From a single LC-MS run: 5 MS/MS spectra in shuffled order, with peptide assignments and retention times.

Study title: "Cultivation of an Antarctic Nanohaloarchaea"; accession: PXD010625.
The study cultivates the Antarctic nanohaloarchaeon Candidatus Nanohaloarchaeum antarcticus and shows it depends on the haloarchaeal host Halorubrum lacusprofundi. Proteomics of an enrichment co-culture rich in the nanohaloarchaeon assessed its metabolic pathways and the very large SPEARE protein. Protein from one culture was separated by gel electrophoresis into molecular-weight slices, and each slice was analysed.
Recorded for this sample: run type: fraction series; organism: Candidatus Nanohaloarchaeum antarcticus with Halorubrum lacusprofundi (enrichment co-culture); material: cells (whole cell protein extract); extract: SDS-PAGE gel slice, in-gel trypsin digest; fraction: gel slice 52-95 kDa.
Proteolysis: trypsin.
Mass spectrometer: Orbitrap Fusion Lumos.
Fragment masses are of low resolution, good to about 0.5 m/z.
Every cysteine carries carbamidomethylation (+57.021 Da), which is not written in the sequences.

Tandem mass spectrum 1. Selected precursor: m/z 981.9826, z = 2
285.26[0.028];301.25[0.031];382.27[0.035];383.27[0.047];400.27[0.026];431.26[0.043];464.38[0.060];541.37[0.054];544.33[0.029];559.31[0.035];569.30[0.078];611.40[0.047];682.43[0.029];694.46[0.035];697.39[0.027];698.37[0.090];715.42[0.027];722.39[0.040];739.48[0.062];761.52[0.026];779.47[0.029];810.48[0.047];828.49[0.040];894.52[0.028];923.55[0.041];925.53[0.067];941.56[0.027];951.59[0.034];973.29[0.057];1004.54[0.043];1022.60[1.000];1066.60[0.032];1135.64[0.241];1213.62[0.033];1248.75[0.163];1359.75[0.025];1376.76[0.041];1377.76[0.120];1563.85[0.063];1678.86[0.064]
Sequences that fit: {"QGVDWELLPGEGAFYGPK": "confident, 99%"}
Ion assignments:
285.26  b3
301.25  y3
382.27  b4-H2O
383.27  b4-NH3
400.27  b4
464.38  y4
569.30  b5-NH3
611.40  y5
682.43  y6
697.39  b6-H2O
698.37  b6-NH3
715.42  b6
722.39  y7-NH3
739.48  y7
810.48  b7-H2O
828.49  b7
923.55  b8-H2O
925.53  y9
941.56  b8
973.29  parent-H2O^2+
1004.54  y10-H2O
1022.60  y10
1135.64  y11
1248.75  y12
1359.75  y13-H2O
1377.76  y13
1563.85  y14
1678.86  y15
Eluted at 39.1 min

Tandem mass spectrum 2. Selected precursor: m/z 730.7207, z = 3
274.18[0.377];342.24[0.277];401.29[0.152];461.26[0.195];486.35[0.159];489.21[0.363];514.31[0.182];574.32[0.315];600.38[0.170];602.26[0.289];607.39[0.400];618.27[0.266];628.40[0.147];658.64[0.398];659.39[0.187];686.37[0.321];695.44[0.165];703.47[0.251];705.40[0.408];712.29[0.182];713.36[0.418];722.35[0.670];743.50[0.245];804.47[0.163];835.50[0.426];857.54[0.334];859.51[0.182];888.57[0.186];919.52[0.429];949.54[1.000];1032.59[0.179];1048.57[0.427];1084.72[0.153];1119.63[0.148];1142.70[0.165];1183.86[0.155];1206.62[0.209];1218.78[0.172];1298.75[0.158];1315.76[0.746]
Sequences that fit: {"GITELITM(ox)PGLVNLDFADVR": "confident, 99%"}
Ion assignments:
274.18  y2
401.29  b4
486.35  a5
514.31  b5
607.39  y5
658.64  y12^2+
705.40  y6-NH3
722.35  y6
835.50  y7
949.54  y8
1048.57  y9
1142.70  b11
1218.78  y11
1298.75  y12-NH3
1315.76  y12
Eluted at 42.4 min

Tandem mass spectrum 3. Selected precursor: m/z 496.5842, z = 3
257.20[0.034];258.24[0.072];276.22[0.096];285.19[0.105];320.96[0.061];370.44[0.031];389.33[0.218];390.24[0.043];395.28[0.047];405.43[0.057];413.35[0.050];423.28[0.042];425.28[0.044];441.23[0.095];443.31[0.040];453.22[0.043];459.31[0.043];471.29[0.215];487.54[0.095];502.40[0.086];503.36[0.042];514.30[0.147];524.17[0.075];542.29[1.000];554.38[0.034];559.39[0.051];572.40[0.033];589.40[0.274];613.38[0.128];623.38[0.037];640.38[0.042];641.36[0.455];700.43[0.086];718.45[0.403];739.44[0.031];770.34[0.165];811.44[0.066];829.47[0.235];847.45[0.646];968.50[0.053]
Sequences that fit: {"HFGEAVEESIIEK": "confident, 99%"}
Ion assignments:
257.20  a2
258.24  y2-H2O
276.22  y2
285.19  b2
389.33  y3
390.24  y3 isotope
441.23  b8-H2O^2+
453.22  b4-H2O
471.29  b4
502.40  y4
514.30  a5
542.29  b5
572.40  y5-NH3
589.40  y5
613.38  a6
623.38  b6-H2O
641.36  b6
700.43  y6-H2O
718.45  y6
770.34  b7
829.47  y7-H2O
847.45  y7
968.50  b9-H2O
Eluted at 29.7 min

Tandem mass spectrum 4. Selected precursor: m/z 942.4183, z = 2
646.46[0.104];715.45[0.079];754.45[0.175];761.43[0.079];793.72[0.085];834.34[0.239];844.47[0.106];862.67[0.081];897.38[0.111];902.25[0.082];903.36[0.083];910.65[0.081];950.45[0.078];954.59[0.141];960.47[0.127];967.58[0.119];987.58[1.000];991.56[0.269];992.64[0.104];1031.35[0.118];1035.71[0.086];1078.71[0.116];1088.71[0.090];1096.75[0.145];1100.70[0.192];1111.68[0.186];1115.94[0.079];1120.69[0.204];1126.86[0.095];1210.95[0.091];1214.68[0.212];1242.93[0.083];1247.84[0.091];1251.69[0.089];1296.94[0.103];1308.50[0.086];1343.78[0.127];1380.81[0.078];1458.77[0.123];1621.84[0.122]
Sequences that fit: {"DM(ox)YDENLPEDTVSAIR": "confident, 99%"}
Ion assignments:
646.46  y6
761.43  y7
897.38  b7
987.58  y9
1100.70  y10
1214.68  y11
1343.78  y12
1458.77  y13
1621.84  y14
Eluted at 32.5 min

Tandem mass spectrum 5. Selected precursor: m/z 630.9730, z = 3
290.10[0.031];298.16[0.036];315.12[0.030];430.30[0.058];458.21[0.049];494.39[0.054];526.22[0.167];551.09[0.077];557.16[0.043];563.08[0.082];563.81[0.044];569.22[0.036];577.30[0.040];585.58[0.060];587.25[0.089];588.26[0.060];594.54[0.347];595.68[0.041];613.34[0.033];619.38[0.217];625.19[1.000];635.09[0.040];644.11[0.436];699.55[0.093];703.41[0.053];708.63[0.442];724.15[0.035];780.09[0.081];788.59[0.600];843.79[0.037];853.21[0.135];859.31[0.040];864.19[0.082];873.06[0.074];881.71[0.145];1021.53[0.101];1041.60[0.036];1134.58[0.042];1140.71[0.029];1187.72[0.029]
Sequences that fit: {"EGECEVSLKRPVCAEK": "confident, 99%"}
Ion assignments:
298.16  b3-H2O
430.30  y7^2+
458.21  b4-H2O
494.39  y8^2+
526.22  y13^3+
551.09  y9^2+
563.08  y14-H2O^3+
569.22  y14^3+
587.25  b5-H2O
594.54  y10^2+
625.19  parent-H2O^3+
644.11  y11^2+
699.55  y12-H2O^2+
703.41  y6
708.63  y12^2+
788.59  y13^2+
853.21  y14^2+
859.31  y7
864.19  b15-H2O^2+
881.71  y15^2+
1187.72  y10
Eluted at 23.8 min